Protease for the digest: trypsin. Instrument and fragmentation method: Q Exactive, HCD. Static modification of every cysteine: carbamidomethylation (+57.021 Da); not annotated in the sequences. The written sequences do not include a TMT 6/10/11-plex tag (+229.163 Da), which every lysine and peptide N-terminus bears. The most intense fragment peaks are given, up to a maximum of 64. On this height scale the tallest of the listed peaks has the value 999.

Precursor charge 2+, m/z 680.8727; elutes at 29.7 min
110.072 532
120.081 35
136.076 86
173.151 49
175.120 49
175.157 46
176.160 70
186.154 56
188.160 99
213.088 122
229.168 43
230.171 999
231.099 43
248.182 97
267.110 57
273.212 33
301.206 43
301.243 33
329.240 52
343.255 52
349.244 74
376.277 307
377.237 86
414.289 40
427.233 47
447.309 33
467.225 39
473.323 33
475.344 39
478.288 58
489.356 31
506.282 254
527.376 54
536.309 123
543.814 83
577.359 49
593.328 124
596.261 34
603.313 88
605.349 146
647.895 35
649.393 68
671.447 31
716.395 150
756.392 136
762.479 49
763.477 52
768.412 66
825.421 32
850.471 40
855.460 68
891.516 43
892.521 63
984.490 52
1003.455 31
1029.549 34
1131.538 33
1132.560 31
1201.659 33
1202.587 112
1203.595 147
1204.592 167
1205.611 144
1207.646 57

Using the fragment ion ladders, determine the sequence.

The precursor is at m/z 680.8727, its charge is 2+, and its neutral mass is 1359.731 Da.

Series: y; read from: C-terminus; start: water plus a proton (19.018):
y1 376.277: +357.259 = K(+229.16)
y2 536.309: +160.032 = C(+57.02)
y3 593.328: +57.019 = G
y4 756.392: +163.064 = Y
y5 855.460: +99.068 = V
Difference between MH+ and the last y ion: 505.28 = a gap that fits E + F, after taking off the terminal +229.16 (order open)

b series, N-terminal residue first, counted from a proton (1.007):
b1 377.237: +376.230 = F with the terminal +229.16
b2 506.282: +129.045 = E
b3 605.349: +99.067 = V
b4 768.412: +163.063 = Y
Difference between MH+ less water and the last b ion: 574.32 = an unread stretch

For the matched peptide, FEVYGCK, the calculated mass is 1359.726 Da.

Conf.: almost certain
Ion assignments: imm. F = 120.081; imm. Y = 136.076; tag ion = 230.171; a1 = 349.244; y1 = 376.277; b1 = 377.237; a2 = 478.288; b2 = 506.282; y2 = 536.309; a3 = 577.359; y3 = 593.328; b3 = 605.349; y4 = 756.392; b4 = 768.412; y5 = 855.460